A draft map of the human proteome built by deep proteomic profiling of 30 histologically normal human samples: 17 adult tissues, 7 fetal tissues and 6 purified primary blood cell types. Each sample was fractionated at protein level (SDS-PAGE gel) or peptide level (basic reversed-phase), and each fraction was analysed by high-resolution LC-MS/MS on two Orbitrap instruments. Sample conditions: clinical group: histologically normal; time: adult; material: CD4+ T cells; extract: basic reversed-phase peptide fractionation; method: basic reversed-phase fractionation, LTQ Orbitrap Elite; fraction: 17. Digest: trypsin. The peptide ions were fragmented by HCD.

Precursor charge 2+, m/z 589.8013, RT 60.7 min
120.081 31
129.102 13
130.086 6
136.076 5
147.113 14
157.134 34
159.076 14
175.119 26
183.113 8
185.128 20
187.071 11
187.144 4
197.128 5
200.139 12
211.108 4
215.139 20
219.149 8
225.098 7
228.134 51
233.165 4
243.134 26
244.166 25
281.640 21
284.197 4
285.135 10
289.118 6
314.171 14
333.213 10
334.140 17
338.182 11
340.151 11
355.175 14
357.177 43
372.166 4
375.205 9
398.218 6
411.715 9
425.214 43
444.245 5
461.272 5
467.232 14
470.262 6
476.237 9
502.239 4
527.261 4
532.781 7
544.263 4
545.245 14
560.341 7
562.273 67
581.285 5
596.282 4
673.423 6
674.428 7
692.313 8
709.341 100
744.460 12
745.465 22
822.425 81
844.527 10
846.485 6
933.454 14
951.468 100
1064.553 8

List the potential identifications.
(carb)-AIELFHSYR
Confidence: confident, 99%

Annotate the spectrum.
immonium F at 120.081, immonium Y at 136.076, y1+ at 175.119, a2+ at 200.139, int(IE-CO) at 215.139, int(HS) at 225.098, b2+ at 228.134, int(IE) at 243.134, y4++ at 281.640, int(FH) at 285.135, y2+ at 338.182, y5++ at 355.175, b3+ at 357.177, int(FHS) at 372.166, int(LFH) at 398.218, y6++ at 411.715, y3+ at 425.214, y7-H2O++ at 467.232, b4+ at 470.262, y7++ at 476.237, int(ELFH) at 527.261, y8++ at 532.781, y4-H2O+ at 544.263, y4-NH3+ at 545.245, y4+ at 562.273, p-NH3++ at 581.285, y5-NH3+ at 692.313, y5+ at 709.341, y6+ at 822.425, y7-H2O+ at 933.454, y7+ at 951.468, y8+ at 1064.553

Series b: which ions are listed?
b2, b3 and b4.

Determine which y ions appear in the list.
y1, y2, y3, y4, y5, y6, y7 and y8.